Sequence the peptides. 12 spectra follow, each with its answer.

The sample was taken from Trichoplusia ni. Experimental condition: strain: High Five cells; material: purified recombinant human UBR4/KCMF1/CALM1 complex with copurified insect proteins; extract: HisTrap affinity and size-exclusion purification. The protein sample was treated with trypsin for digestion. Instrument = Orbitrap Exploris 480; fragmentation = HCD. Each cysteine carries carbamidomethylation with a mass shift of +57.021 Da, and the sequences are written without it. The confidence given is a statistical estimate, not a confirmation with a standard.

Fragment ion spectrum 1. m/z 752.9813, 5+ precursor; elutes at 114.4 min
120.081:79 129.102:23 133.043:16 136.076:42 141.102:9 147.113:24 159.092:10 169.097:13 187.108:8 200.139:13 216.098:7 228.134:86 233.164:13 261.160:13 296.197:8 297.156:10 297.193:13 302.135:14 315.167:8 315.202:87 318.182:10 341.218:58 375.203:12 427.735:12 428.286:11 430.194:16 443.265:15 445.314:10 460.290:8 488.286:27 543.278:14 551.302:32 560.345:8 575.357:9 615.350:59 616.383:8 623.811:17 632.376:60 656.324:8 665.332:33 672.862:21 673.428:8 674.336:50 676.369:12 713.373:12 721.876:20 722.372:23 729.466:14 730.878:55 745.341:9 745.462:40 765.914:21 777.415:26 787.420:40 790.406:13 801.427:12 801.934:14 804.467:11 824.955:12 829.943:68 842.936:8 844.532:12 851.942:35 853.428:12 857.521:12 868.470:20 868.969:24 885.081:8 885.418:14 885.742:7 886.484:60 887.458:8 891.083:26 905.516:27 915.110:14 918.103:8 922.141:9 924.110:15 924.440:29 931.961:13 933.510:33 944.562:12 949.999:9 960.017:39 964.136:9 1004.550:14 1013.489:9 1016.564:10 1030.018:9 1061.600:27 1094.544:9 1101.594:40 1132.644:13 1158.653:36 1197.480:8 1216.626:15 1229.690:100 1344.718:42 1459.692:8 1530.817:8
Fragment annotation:
* 120.081 = imm. F
* 129.102 = y1-H2O
* 133.043 = imm. C(cam)
* 136.076 = imm. Y
* 147.113 = y1
* 200.139 = y2-H2O
* 297.193 = y3-H2O
* 315.202 = y3
* 318.182 = int LGF
* 428.286 = y4
* 575.357 = y5
* 615.350 = y6-NH3
* 623.811 = b12 2+
* 632.376 = y6
* 665.332 = b13-H2O 2+
* 674.336 = b13 2+
* 721.876 = b14-H2O 2+
* 722.372 = b14-NH3 2+
* 730.878 = b14 2+
* 745.462 = y7
* 787.420 = b15 2+
* 824.955 = y15 2+
* 842.936 = b16-H2O 2+
* 844.532 = y8
* 851.942 = b16 2+
* 868.470 = y16 2+
* 868.969 = y16 2+ isotope
* 891.083 = b24 3+
* 924.110 = b25 3+
* 924.440 = b25 3+ isotope
* 931.961 = b17 2+
* 949.999 = y17 2+
* 1013.489 = b18 2+
* 1030.018 = y18 2+
* 1094.544 = y19 2+
Best candidate: EAALHRDGPLGETLLECYSCGARNVFVLGFIPAK (confidence 99%)
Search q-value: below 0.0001
Residues whose order the peaks leave open: E1-E12, C20-N24, P32-A33

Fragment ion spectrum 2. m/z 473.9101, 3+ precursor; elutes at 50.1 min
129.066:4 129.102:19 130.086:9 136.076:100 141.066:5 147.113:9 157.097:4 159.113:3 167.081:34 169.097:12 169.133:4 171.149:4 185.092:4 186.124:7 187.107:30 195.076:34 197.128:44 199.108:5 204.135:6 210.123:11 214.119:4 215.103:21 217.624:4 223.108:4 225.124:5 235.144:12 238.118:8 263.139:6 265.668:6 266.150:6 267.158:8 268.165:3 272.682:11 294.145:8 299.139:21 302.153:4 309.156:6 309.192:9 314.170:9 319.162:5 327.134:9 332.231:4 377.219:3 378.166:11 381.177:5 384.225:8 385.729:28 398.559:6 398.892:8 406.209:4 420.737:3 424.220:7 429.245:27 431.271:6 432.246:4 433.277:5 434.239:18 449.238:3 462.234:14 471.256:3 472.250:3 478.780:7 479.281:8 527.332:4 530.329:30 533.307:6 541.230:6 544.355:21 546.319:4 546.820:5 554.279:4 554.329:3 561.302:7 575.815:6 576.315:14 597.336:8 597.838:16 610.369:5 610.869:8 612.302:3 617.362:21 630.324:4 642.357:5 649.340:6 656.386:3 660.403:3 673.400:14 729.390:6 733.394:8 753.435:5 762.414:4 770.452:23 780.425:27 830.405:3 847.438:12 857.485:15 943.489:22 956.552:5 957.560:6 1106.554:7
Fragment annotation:
* 129.102 = y1-H2O
* 130.086 = y1-NH3
* 136.076 = imm. Y
* 147.113 = y1
* 187.107 = a2
* 215.103 = b2
* 265.668 = y5 2+
* 314.170 = b3
* 332.231 = y3
* 378.166 = int DVY
* 384.225 = int PTGK
* 433.277 = y4
* 472.250 = y8 2+
* 530.329 = y5
* 541.230 = int DVYY
* 617.362 = y6
* 762.414 = y7-H2O
* 780.425 = y7
* 943.489 = y8
* 1106.554 = y9
Best candidate: VDVYYYSPTGKK (confidence 98%)
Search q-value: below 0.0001
Residues whose order the peaks leave open: V1-D2, G10-K11

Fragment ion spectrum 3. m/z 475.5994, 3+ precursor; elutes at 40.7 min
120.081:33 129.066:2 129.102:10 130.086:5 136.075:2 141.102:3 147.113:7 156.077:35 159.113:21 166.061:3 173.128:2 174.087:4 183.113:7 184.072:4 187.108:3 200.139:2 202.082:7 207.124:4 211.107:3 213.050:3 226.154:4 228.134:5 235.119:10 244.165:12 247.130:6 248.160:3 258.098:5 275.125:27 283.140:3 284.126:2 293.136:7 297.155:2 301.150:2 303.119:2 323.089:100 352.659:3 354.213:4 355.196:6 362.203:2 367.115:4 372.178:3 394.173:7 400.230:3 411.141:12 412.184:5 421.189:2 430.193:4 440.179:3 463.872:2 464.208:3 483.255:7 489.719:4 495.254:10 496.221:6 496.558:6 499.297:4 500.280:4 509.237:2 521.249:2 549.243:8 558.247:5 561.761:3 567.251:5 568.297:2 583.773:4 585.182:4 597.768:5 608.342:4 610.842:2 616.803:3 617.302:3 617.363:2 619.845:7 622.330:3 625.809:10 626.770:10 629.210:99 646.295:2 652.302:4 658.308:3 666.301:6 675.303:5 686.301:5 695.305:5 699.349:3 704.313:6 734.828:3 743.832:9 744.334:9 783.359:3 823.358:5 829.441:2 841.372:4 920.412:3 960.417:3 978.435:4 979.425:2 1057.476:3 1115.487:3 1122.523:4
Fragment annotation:
* 129.102 = y1-H2O
* 130.086 = y1-NH3
* 147.113 = y1
* 159.113 = a2
* 187.108 = b2
* 248.160 = y2
* 362.203 = y3
* 400.230 = b4
* 499.297 = b5
* 610.842 = y12-H2O 2+
* 617.363 = y6
* 619.845 = y12 2+
* 829.441 = y8
Best candidate: SVGRVPPDGVVNTK (confidence 90%)
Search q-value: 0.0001
Residues whose order the peaks leave open: S1-V2, G3-R4, P7-D8, G9-V11

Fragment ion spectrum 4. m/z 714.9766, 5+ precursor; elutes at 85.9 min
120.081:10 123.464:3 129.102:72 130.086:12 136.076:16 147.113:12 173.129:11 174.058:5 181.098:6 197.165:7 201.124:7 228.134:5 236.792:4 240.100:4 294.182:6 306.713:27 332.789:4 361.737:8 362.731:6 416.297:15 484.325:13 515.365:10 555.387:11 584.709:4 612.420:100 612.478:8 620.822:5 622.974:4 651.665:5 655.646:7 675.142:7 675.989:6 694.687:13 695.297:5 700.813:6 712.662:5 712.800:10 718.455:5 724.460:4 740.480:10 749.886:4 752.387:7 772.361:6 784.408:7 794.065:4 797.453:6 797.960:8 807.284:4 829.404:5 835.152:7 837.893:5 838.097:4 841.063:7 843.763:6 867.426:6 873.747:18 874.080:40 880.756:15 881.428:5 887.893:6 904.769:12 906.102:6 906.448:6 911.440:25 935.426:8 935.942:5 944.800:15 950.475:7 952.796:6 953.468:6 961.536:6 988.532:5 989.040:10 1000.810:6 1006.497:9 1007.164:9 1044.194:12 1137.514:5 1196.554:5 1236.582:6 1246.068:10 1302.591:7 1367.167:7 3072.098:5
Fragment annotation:
* 129.102 = y1-H2O
* 130.086 = y1-NH3
* 136.076 = imm. Y
* 147.113 = y1
* 306.713 = y5 2+
* 416.297 = y3
* 515.365 = y4
* 555.387 = b5
* 612.420 = y5
* 718.455 = b6
* 740.480 = y6
* 784.408 = y19 3+
* 873.747 = b21 3+
* 874.080 = b21 3+ isotope
* 911.440 = b22 3+
* 961.536 = b8
* 988.532 = y16 2+
* 989.040 = y16 2+ isotope
Best candidate: KISILYENMQSCKPDDYYRDVIVQPVIRK (confidence 90%)
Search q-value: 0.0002
Residues whose order the peaks leave open: K1-L5, E7-N8, M9-Q10, S11-K13, P14-V21, I27-R28

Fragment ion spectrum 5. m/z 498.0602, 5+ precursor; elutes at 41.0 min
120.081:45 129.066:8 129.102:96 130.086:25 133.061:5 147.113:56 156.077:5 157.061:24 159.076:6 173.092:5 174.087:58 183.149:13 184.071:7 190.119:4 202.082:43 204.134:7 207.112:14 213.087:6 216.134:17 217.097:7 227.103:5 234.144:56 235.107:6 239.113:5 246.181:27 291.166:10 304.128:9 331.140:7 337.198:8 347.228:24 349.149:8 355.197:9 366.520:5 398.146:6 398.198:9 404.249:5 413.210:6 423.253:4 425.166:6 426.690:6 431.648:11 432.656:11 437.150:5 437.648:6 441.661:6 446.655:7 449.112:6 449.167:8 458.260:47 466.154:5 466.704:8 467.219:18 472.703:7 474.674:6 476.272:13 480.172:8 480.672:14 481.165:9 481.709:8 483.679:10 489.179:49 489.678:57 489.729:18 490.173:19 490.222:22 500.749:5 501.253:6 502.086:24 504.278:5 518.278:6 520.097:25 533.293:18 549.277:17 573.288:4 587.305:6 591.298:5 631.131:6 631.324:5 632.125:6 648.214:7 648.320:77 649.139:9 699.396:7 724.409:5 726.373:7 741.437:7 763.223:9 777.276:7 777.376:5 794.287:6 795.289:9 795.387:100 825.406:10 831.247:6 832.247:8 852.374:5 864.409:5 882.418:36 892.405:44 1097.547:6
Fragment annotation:
* 129.102 = y1-H2O
* 130.086 = y1-NH3
* 147.113 = y1
* 246.181 = y2
* 337.198 = y6 2+
* 366.520 = y10 3+
* 413.210 = b7 2+
* 458.260 = y4
* 500.749 = y9 2+
* 501.253 = y9 2+ isotope
* 518.278 = b9 2+
* 549.277 = y10 2+
* 587.305 = b5
* 631.324 = b11 2+
* 726.373 = y13 2+
* 825.406 = b7
* 1097.547 = y10
Best candidate: KLETDTHPLPEKPPDDSKPDVK (confidence 90%)
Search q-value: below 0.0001
Residues whose order the peaks leave open: K1-D5, T6-H7, P8-L9, P10-E11, P14-D16, S17-K18, P19-D20

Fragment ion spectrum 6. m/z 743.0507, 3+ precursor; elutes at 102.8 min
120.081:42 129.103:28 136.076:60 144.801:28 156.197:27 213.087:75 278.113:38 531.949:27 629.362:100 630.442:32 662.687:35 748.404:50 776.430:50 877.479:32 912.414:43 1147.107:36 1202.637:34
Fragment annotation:
* 120.081 = imm. F
* 129.103 = y1-H2O
* 136.076 = imm. Y
* 213.087 = int PD
* 278.113 = b2
* 629.362 = y6
* 776.430 = y7
* 877.479 = y8
* 912.414 = b8
* 1202.637 = y11
Best candidate: YNPESHLALPDITFPTLNGK (confidence 90%)
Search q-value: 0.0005
Residues whose order the peaks leave open: Y1-N2, P3-A8, P10-I12, P15-K20

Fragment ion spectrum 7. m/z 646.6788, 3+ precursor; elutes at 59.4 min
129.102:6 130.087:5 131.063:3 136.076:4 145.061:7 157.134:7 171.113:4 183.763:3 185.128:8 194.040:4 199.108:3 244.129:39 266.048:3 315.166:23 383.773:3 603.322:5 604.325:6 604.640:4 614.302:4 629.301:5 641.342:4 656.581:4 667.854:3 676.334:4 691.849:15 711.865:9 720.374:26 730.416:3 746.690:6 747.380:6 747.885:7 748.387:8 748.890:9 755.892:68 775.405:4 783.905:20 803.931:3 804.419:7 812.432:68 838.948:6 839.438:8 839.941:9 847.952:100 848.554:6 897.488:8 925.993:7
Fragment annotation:
* 129.102 = y1-H2O
* 130.087 = y1-NH3
* 136.076 = imm. Y
* 145.061 = b2
* 157.134 = int AI-CO
* 171.113 = int VA
* 185.128 = int AI
* 244.129 = b3
* 315.166 = b4
* 711.865 = y11-NH3 2+
* 720.374 = y11 2+
* 747.380 = y12-NH3 2+
* 747.885 = y12-NH3 2+ isotope
* 748.387 = y12-NH3 2+ 2nd isotope
* 748.890 = y12-NH3 2+ 3rd isotope
* 755.892 = y12 2+
* 812.432 = y13 2+
* 838.948 = y14-H2O 2+
* 839.438 = y14-NH3 2+
* 839.941 = y14-NH3 2+ isotope
* 847.952 = y14 2+
* 897.488 = y15 2+
* 925.993 = y16 2+
Best candidate: SGVAIAGEIQRNREFYK (confidence 90%)
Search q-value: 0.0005
Residues whose order the peaks leave open: G7-K17

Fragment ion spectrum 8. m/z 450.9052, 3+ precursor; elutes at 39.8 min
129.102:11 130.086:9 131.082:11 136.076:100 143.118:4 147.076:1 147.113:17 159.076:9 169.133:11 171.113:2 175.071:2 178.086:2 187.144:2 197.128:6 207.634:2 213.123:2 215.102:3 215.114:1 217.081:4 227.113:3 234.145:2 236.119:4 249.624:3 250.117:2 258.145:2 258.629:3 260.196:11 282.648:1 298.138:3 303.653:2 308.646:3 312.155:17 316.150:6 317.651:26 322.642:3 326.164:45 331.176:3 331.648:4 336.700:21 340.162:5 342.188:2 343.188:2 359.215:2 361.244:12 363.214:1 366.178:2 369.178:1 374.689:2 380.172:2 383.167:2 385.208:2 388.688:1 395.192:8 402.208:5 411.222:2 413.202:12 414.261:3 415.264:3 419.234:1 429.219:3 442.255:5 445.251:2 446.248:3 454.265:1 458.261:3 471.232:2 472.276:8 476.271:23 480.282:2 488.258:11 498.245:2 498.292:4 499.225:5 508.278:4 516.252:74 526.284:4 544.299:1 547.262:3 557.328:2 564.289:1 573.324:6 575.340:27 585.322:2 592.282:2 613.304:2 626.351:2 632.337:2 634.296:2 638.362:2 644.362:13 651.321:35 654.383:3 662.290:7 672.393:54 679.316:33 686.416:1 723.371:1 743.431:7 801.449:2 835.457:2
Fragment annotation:
* 129.102 = y1-H2O
* 130.086 = y1-NH3
* 136.076 = imm. Y
* 147.076 = a2
* 147.113 = y1
* 169.133 = int PV-CO
* 175.071 = b2
* 197.128 = int PV
* 215.102 = int VD
* 217.081 = int DT
* 249.624 = b5-H2O 2+
* 250.117 = b5-NH3 2+
* 258.629 = b5 2+
* 260.196 = y2
* 298.138 = int VDT-H2O
* 312.155 = int PVD
* 316.150 = int VDT
* 331.176 = b3
* 331.648 = b6-NH3 2+
* 336.700 = y6 2+
* 340.162 = b6 2+
* 342.188 = int RAN
* 361.244 = y3
* 380.172 = b7-NH3 2+
* 388.688 = b7 2+
* 402.208 = b4
* 413.202 = int PVDT
* 429.219 = b8-H2O 2+
* 458.261 = y4-H2O
* 476.271 = y4
* 488.258 = a5
* 498.245 = b5-H2O
* 499.225 = b5-NH3
* 516.252 = b5
* 526.284 = int PVDTL
* 557.328 = y5-H2O
* 575.340 = y5
* 632.337 = y11 2+
* 651.321 = a6
* 654.383 = y6-H2O
* 662.290 = b6-NH3
* 672.393 = y6
* 679.316 = b6
* 835.457 = y7
Best candidate: SSRANYPVDTLK (confidence 99%)
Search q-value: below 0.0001
Residues whose order the peaks leave open: none

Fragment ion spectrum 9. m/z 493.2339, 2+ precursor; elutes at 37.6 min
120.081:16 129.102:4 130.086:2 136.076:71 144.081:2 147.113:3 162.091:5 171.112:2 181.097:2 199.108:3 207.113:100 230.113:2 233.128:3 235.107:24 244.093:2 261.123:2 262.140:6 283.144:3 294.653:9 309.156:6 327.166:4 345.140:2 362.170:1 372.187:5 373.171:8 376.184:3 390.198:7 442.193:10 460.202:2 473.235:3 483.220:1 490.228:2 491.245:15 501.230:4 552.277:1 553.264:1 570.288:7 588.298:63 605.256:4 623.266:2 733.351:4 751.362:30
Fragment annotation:
* 120.081 = imm. F
* 129.102 = y1-H2O
* 130.086 = y1-NH3
* 136.076 = imm. Y
* 147.113 = y1
* 171.112 = int PT-CO
* 181.097 = int PT-H2O
* 199.108 = int PT
* 207.113 = a2
* 230.113 = int TQ
* 233.128 = int YP-CO
* 235.107 = b2
* 244.093 = int QD
* 261.123 = int YP
* 262.140 = y2
* 294.653 = y5 2+
* 309.156 = int PTQ-H2O
* 327.166 = int PTQ
* 345.140 = int TQD
* 362.170 = int YPT
* 372.187 = y3-H2O
* 373.171 = y3-NH3
* 376.184 = y6 2+
* 390.198 = y3
* 442.193 = int PTQD
* 473.235 = y4-H2O
* 490.228 = int YPTQ
* 491.245 = y4
* 570.288 = y5-H2O
* 588.298 = y5
* 733.351 = y6-H2O
* 751.362 = y6
Best candidate: SFYPTQDK (confidence 99%)
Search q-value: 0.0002
Residues whose order the peaks leave open: S1-F2

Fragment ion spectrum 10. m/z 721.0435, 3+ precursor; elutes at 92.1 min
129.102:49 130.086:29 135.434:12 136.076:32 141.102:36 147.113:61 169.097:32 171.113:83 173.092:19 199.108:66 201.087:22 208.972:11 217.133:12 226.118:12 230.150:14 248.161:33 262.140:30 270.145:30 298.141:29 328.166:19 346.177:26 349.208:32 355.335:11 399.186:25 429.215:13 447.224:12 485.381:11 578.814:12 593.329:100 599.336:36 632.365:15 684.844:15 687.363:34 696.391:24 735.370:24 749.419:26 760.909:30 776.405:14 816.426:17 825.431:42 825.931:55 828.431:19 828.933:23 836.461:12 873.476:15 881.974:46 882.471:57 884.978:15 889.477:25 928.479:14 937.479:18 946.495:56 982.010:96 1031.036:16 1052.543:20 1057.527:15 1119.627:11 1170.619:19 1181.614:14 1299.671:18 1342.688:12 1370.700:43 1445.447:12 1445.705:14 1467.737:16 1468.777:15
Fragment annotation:
* 129.102 = y1-H2O
* 130.086 = y1-NH3
* 141.102 = int PA-CO
* 147.113 = y1
* 169.097 = int PA
* 171.113 = a2
* 173.092 = int AE-CO
* 199.108 = b2
* 201.087 = int AE
* 230.150 = y2-H2O
* 248.161 = y2
* 270.145 = b3
* 298.141 = int PAE
* 328.166 = int PFT-H2O
* 346.177 = int PFT
* 349.208 = y3
* 399.186 = b4
* 447.224 = int PFTT
* 593.329 = y5
* 687.363 = y18 3+
* 696.391 = y12 2+
* 735.370 = b13 2+
* 749.419 = y7
* 760.909 = y13 2+
* 816.426 = y14-H2O 2+
* 825.431 = y14 2+
* 825.931 = y14 2+ isotope
* 881.974 = y15 2+
* 882.471 = y15 2+ isotope
* 946.495 = y16 2+
* 982.010 = y17 2+
Best candidate: TPAELEEERPFLGVPFTTK (confidence 99%)
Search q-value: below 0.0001
Residues whose order the peaks leave open: E8-L12, P15-F16

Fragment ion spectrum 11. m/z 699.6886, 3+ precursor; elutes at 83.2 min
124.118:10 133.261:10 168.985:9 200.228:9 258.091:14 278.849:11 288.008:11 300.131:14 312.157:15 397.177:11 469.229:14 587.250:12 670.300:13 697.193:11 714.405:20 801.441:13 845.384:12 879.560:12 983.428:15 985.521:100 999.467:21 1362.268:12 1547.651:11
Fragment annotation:
* 258.091 = int PC
* 300.131 = int ANN
* 312.157 = b3-H2O
* 469.229 = int PEIE
* 587.250 = b5
* 670.300 = int PCIANN
* 714.405 = y6
* 801.441 = y7
* 985.521 = y9
* 999.467 = b9
Best candidate: ISEPCIANNLPSSPEIEVK (confidence 90%)
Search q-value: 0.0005
Residues whose order the peaks leave open: I1-C5, I6-N9, P11-S12, P14-K19

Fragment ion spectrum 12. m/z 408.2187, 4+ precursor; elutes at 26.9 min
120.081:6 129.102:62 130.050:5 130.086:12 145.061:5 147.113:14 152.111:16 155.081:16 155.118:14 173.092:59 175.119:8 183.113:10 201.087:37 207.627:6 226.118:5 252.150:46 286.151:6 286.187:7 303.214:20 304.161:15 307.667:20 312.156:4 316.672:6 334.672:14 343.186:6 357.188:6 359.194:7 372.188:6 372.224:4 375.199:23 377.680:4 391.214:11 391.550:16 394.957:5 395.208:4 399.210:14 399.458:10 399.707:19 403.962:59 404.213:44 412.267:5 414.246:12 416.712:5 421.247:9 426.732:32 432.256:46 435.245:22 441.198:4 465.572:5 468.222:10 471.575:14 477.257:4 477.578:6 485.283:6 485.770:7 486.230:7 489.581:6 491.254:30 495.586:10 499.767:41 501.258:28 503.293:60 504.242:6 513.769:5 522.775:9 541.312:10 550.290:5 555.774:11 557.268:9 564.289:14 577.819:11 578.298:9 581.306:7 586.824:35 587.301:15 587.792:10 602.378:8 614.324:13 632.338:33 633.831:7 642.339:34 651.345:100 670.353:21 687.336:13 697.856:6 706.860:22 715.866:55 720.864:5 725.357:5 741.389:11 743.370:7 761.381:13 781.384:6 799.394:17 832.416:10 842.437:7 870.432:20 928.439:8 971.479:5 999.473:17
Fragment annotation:
* 129.102 = y1-H2O
* 130.086 = y1-NH3
* 147.113 = y1
* 152.111 = y2 2+
* 173.092 = int AE-CO
* 183.113 = b2-NH3
* 201.087 = int AE
* 207.627 = y3-H2O 2+
* 252.150 = y4 2+
* 286.151 = int ER
* 286.187 = y2-NH3
* 303.214 = y2
* 307.667 = y5-H2O 2+
* 312.156 = b3-NH3
* 316.672 = y5 2+
* 334.672 = b6-NH3 2+
* 343.186 = b6 2+
* 357.188 = int EAR
* 372.188 = y6-H2O 2+
* 391.214 = b7-NH3 2+
* 391.550 = y10 3+
* 403.962 = precursor-NH3 4+
* 404.213 = precursor-NH3 4+ isotope
* 412.267 = int ARIA
* 414.246 = y3-H2O
* 416.712 = y7 2+
* 426.732 = b8-NH3 2+
* 432.256 = y3
* 435.245 = b8 2+
* 441.198 = b4-NH3
* 477.578 = y12 3+
* 485.283 = y4-H2O
* 486.230 = int EEAR
* 491.254 = b9-NH3 2+
* 499.767 = b9 2+
* 501.258 = y13 3+
* 503.293 = y4
* 555.774 = b10-NH3 2+
* 564.289 = b10 2+
* 577.819 = y10-H2O 2+
* 586.824 = y10 2+
* 614.324 = y5-H2O
* 632.338 = y5
* 642.339 = y11-H2O 2+
* 651.345 = y11 2+
* 706.860 = y12-H2O 2+
* 715.866 = y12 2+
* 743.370 = y6-H2O
* 761.381 = y6
* 832.416 = y7
Best candidate: KAEEARIAEEAERK (confidence 99%)
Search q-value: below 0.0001
Residues whose order the peaks leave open: A5-R6